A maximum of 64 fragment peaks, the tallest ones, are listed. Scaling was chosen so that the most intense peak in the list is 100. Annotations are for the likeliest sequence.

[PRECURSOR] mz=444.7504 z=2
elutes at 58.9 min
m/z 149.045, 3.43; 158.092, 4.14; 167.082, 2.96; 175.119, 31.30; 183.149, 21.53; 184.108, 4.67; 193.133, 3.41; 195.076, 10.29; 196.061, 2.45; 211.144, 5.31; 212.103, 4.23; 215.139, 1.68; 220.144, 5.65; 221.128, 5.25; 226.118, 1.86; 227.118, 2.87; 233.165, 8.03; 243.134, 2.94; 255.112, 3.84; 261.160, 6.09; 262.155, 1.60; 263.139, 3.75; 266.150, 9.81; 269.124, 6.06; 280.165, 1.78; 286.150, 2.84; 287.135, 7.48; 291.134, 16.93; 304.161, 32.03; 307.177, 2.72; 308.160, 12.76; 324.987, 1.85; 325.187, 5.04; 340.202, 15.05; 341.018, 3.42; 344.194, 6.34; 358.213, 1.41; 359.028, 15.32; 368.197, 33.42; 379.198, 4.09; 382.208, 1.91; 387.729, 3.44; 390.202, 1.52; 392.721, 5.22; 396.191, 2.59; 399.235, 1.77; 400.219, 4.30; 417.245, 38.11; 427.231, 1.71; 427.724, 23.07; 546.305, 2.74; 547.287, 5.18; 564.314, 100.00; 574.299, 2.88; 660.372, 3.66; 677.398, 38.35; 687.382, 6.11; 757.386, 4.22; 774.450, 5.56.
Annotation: 175.119 is y1, 304.161 is y2, 417.245 is y3, 564.314 is y4, 677.398 is y5, 774.450 is y6, 387.729 is y6++, 212.103 is b2, 325.187 is b3, 158.092 is y1-NH3, 286.150 is y2-H2O, 287.135 is y2-NH3, 399.235 is y3-H2O, 400.219 is y3-NH3, 546.305 is y4-H2O, 547.287 is y4-NH3, 660.372 is y5-NH3, 195.076 is b2-NH3, 307.177 is b3-H2O, 308.160 is b3-NH3, 184.108 is a2, 183.149 is internal PI-CO, 211.144 is internal PI, 215.139 is internal LE-CO, 233.165 is internal IF-CO, 243.134 is internal LE, 261.160 is internal IF, 358.213 is internal PIF, 390.202 is internal FLE
Rank 1: NPIFLER
Match confidence: confident, 99%
Runners-up: none close
PTMs: none
Formula: C41H65N11O11
Explained intensity: 65%
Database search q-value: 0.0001
Observed mass: 887.486 Da

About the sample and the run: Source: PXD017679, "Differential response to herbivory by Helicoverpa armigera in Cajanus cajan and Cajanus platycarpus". The sample was obtained from Cajanus cajan. Conditions of this sample: material: leaf. Cleavage enzyme: trypsin. For these measurements the instrument was Q Exactive HF.